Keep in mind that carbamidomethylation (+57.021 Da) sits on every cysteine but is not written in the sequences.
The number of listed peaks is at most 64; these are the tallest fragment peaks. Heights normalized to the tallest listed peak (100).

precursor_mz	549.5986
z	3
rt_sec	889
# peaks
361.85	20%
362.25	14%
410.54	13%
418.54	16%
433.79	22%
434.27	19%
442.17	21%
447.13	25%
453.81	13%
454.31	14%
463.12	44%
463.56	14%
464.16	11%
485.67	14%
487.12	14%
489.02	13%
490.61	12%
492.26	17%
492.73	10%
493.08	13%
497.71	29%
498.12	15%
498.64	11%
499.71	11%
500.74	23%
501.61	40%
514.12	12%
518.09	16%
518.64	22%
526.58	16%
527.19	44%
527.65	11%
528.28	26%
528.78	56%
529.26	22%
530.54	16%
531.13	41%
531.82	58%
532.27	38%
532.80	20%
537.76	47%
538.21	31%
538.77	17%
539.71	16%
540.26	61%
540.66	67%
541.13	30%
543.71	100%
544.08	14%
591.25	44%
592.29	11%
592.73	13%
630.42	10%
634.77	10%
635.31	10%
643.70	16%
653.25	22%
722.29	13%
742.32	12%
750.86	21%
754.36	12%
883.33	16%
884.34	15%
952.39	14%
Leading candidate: VDHTTVTGNMQTSQK (confidence 99%)
Calculated mass: 1645.7730 Da; Mass error: +0.6 ppm; Matched intensity: 27%; Measured neutral mass: 1645.774 Da; Order not fixed by the main ion series: V1-V6, G8-N9, S13-Q14
Annotated peaks: 362.25 y3; 447.13 y8++; 463.12 y4 or b9++; 497.71 y9++; 528.78 b10++; 543.71 parent-H2O+++; 591.25 y5; 592.29 y5 isotope; 592.73 b11++; 653.25 b6; 722.29 y6; 750.86 b14++; 754.36 b7

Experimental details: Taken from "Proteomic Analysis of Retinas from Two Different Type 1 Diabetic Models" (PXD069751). The sample originates from Mus musculus. Protease for the digest: trypsin. The spectra come from Orbitrap Eclipse, and fragmentation was by CID. The fragment scans are low resolution (about ±0.5 m/z).